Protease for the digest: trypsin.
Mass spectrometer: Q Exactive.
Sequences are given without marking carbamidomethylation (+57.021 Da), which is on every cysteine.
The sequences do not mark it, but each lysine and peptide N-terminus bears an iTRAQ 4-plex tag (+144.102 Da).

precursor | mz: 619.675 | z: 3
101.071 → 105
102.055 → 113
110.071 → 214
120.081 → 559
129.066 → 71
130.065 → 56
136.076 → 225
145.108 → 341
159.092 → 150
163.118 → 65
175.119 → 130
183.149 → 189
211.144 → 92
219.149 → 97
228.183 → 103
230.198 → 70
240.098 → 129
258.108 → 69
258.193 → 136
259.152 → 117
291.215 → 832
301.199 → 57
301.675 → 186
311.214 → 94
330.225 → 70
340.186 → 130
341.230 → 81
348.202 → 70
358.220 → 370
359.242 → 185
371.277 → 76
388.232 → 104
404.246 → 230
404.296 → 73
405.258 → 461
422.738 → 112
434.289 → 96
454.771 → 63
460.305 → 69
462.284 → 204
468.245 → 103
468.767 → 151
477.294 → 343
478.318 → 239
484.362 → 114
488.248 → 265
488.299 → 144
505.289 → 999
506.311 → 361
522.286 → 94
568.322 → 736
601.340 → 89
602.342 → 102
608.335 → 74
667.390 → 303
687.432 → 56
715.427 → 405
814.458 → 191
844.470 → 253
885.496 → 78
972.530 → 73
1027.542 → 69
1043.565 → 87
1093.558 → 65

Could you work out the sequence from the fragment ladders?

From precursor m/z 619.675 and charge 3+, the neutral mass comes to 1856.003 Da.

Start at 19.018 (water plus a proton) and follow the y series from the C-terminus:
y1 291.215: +272.197 = K(+144.10)
y2 405.258: +114.043 = N
y3 568.322: +163.064 = Y
y4 667.390: +99.068 = V
y5 814.458: +147.068 = F
y6 885.496: +71.038 = A
Spacing between the final y ion and MH+: 971.51 = a gap of unknown composition

Starting from a proton (1.007), the b series reads from the N-terminus:
b1 259.152: +258.145 = N with the terminal +144.10
b2 358.220: +99.068 = V
b3 505.289: +147.069 = F
b4 602.342: +97.053 = P
b5 715.427: +113.085 = L/I
b6 844.470: +129.043 = E
b7 972.530: +128.060 = Q
b8 1043.565: +71.035 = A

The matching sequence is NVFPLEQAFVYNK, which has a calculated mass of 1856.008 Da. The ladders do not distinguish L from I.

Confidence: secure, 99%
Annotation:
101.071 imm(Q)
102.055 imm(E)
120.081 imm(F)
136.076 imm(Y)
145.108 intact tag
183.149 internal-PL-28
211.144 internal-PL
240.098 internal-EQ-18
258.108 internal-EQ
259.152 b1
291.215 y1
330.225 a2
340.186 internal-PLE
358.220 b2
388.232 y2-17
405.258 y2
468.245 internal-PLEQ
477.294 a3
505.289 b3
568.322 y3
602.342 b4
667.390 y4
687.432 a5
715.427 b5
814.458 y5
844.470 b6
885.496 y6
972.530 b7
1043.565 b8